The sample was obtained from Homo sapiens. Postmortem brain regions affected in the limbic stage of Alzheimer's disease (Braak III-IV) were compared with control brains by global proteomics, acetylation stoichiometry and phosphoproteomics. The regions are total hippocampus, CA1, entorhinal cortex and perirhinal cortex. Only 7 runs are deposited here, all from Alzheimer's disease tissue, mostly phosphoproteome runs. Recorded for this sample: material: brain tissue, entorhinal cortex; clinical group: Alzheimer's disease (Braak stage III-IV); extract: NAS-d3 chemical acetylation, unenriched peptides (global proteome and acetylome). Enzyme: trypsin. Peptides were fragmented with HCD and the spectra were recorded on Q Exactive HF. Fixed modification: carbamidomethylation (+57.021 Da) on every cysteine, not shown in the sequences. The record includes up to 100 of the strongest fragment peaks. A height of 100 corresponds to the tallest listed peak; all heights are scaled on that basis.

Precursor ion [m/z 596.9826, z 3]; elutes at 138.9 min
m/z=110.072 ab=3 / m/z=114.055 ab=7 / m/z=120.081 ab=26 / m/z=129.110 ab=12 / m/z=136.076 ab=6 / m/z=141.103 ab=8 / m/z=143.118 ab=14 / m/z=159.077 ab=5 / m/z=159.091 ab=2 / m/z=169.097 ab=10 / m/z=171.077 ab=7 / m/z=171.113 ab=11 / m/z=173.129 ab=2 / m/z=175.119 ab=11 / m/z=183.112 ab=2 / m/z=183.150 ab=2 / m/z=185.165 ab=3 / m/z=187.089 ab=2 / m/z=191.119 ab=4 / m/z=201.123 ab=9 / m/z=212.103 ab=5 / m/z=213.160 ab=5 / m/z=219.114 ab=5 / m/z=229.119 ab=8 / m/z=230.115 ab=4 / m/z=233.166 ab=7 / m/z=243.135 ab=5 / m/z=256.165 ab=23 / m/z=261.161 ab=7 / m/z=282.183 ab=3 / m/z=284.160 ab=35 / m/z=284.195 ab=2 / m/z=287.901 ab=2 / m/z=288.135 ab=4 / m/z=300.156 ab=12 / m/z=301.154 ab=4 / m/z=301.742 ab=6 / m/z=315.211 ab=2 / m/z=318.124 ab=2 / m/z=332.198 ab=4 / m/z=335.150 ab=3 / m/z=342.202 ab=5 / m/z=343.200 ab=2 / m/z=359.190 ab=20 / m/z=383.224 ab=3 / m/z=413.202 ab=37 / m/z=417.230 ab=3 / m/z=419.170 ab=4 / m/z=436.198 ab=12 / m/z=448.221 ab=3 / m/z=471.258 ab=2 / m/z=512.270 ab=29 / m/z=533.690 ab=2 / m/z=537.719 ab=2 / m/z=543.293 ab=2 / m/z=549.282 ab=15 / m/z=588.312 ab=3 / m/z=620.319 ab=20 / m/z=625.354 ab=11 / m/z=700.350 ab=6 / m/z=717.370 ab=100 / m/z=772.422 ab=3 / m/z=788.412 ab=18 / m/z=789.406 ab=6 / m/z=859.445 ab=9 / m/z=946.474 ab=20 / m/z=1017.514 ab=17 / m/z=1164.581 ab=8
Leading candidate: [Acetyl]-AGLEVLFASAAPAITCR
Reliability: 0.99
Next best: none
Modified residues: acetylation on the N-terminus | Chemical formula: C79H129N21O24S | Monoisotopic mass: 1787.9240 Da | Bonds covered: 16 of 16 | Taxon: Homo sapiens
Peak annotations:
- 114.055: b1
- 120.081: imm F
- 141.103: internal-AP-CO
- 143.118: internal-GL-CO
- 159.077: internal-AS
- 169.097: internal-AP
- 171.077: b2
- 171.113: internal-GL
- 175.119: y1
- 185.165: internal-VL-CO
- 191.119: internal-FA-CO
- 201.123: internal-EV-CO
- 212.103: internal-ASA-H2O
- 213.160: internal-VL
- 219.114: internal-FA
- 229.119: internal-EV
- 230.115: internal-ASA
- 233.166: internal-LF-CO
- 243.135: internal-LE
- 256.165: a3
- 261.161: internal-LF
- 282.183: internal-PAI
- 284.160: b3
- 300.156: internal-GLE
- 318.124: y2-NH3
- 332.198: internal-LFA
- 335.150: y2
- 342.202: internal-LEV
- 359.190: y6++
- 413.202: b4
- 419.170: y3-NH3
- 436.198: y3
- 512.270: b5
- 549.282: y4
- 620.319: y5
- 625.354: b6
- 700.350: y6-NH3
- 717.370: y6
- 772.422: b7
- 788.412: y7
- 859.445: y8
- 946.474: y9
- 1017.514: y10
- 1164.581: y11